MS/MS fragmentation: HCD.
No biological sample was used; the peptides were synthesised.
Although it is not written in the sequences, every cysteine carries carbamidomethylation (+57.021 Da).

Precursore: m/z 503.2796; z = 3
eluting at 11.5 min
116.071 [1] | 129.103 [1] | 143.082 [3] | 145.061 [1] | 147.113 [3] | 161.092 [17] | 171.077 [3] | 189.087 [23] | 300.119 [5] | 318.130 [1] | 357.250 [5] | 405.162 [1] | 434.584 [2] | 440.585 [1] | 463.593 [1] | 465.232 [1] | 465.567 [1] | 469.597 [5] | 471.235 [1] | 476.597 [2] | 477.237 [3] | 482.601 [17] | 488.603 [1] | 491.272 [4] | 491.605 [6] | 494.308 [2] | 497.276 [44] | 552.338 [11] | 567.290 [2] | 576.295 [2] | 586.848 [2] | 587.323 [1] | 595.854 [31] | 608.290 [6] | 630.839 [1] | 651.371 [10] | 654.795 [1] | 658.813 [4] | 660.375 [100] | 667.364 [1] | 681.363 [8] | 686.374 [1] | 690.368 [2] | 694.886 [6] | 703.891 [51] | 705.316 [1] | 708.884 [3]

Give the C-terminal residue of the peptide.
Lysine, K.

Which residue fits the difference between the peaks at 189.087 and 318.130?
The gap comes to 129.043. The residue that fits is glutamate (E), residue mass 129.043.

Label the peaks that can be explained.
129.10	y1-H2O
147.11	y1
161.09	a2
171.08	b2-H2O
189.09	b2
300.12	b3-H2O
318.13	b3
357.25	y3
405.16	b4
440.59	y11+++
469.60	y12+++
494.31	y4
497.28	p-H2O+++
552.34	y9++
567.29	b10-H2O++
576.30	b10++
586.85	y10-H2O++
595.85	y10++
651.37	y11-H2O++
660.38	y11++
681.36	b12++
694.89	y12-H2O++
703.89	y12++

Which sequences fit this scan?
TSESPVREKHPLK, probability 0.99